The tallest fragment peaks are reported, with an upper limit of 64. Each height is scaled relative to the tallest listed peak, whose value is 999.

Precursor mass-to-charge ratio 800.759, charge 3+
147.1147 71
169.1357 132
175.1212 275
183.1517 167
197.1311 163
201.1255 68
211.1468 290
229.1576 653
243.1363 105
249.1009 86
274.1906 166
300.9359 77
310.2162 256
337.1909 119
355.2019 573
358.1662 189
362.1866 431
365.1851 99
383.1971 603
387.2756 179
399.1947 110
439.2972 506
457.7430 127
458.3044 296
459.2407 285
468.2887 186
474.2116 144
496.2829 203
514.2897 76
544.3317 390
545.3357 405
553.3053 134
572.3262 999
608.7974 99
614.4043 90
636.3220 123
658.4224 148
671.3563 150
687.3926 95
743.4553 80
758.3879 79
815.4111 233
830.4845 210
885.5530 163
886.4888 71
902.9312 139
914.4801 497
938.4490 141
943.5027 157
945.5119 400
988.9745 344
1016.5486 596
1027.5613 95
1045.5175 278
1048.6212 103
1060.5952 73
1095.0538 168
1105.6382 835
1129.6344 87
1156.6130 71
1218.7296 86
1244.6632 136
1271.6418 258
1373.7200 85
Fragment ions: {"y1": 175.1212, "y2": 274.1906, "y3": 387.2756, "y5": 614.4043, "y6": 743.4553, "y7": 830.4845, "y8": 945.5119, "y9": 1016.5486, "y10": 1129.6344, "y11": 1244.6632, "b6": 671.3563, "b7": 758.3879, "b8": 815.4111, "b9": 914.4801, "b9^2+": 457.7430, "b10": 1027.5613, "b10^2+": 514.2897, "b11": 1156.6130, "b12": 1271.6418, "b12^2+": 636.3220, "a9": 886.4888, "LED internal": 358.1662}
Best hit: NRDTLASGVLEDIADSENILVR
Confidence: 0.99
Intensity explained: 29%
Order taken from the database: N1-A6, N18-I19

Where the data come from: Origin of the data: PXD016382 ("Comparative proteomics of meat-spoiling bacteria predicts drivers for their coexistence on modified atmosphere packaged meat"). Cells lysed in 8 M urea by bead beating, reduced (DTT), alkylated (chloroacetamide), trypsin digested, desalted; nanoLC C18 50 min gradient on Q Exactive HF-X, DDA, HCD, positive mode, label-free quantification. Recorded for this sample: material: bacterial cells; medium: meat simulation medium; time: exponential growth phase. The peptides result from digestion with trypsin. Measured on Q Exactive HF-X (HCD).